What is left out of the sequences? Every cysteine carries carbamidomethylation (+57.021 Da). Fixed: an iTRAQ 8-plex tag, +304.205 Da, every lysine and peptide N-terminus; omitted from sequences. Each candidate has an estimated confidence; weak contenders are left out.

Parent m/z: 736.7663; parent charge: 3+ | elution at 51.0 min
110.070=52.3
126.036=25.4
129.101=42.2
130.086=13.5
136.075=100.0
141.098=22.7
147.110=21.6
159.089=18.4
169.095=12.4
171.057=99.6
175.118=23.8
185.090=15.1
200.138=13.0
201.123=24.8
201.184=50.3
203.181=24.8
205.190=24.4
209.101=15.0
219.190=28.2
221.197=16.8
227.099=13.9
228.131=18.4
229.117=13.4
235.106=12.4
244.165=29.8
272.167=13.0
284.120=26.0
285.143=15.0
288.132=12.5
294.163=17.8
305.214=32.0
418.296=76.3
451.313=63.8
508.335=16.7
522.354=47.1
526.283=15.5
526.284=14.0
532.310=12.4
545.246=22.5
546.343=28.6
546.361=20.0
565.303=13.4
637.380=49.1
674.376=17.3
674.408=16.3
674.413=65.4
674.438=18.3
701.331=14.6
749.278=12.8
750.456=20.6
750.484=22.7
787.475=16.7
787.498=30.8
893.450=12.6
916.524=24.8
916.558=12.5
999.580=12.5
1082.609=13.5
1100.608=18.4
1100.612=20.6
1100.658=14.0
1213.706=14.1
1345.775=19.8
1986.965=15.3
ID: IQQIETTLNILDAK (90%)
Modifications: only the fixed ones; Formula: C84[13C]14H170N24[15N]2O30; Intensity explained: 30%; Protein match: WASH complex subunit 3 (WASHC3, A0ABI7XSU2); Residues: 59-72; Species: Felis catus; Precursor neutral mass: 2207.277 Da; Order not fixed by the main ion series: T6-N9
Fragment assignments:
| m/z | ion |
|---|---|
| 451.31 | y1 |
| 522.35 | y2 |
| 637.38 | y3 |
| 750.46 | y4 |
| 418.30 | b1 |
| 546.36 | b2 |
| 674.41 | b3 |
| 787.50 | b4 |
| 916.52 | b5 |
| 1345.78 | b9 |
| 999.58 | b6-H2O |
| 1100.61 | b7-H2O |
| 1213.71 | b8-H2O |
| 305.21 | intact tag |

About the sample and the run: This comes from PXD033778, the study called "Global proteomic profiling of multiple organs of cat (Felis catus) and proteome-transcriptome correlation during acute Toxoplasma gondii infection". The sample is from Felis catus. Experimental condition: time: 7 days post-infection. Proteolytic enzyme: trypsin. The experiment used TripleTOF 5600 as its mass spectrometer.